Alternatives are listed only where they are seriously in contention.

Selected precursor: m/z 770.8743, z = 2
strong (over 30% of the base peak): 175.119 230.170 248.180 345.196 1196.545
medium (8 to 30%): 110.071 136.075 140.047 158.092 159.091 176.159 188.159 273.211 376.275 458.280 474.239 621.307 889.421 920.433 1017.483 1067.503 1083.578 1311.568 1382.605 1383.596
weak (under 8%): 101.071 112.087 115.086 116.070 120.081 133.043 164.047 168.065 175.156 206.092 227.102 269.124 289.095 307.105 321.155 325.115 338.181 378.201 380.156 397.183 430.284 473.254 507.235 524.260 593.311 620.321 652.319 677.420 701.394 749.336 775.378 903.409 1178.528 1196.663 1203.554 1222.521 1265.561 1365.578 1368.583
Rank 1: [TMT6plex]-N[Deamidated]EFPGNQWYR
Probability: 99%
PTMs: a TMT 6/10/11-plex tag on the N-terminus and deamidation on N1
Molecular formula: C68[13C]4H98N17[15N]O20
Intensity explained: 62%
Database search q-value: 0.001
Residues the ladder does not order: P4-G5
Interpreted peaks: y1 at 175.12, y2 at 338.18, y3 at 524.26, y4 at 652.32, y7 at 920.43, y8 at 1067.50, y9 at 1196.55, b1 at 345.20, b2 at 474.24, b3 at 621.31, b5 at 775.38, b6 at 889.42, b7 at 1017.48, b8 at 1203.55, y1-NH3 at 158.09, y2-NH3 at 321.16, y3-NH3 at 507.24, y5-NH3 at 749.34, y7-NH3 at 903.41, y9-H2O at 1178.53, a3 at 593.31, int. PGN at 269.12, int. PGNQ at 397.18, immonium Q at 101.07, immonium R-NH3 at 112.09, immonium F at 120.08, immonium Y at 136.08, immonium W at 159.09, intact tag at 230.17

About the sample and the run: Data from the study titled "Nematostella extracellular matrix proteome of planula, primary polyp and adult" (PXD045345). Taxonomy: Nematostella vectensis. Enzymatic digestion was performed using trypsin. These spectra were measured on Q Exactive.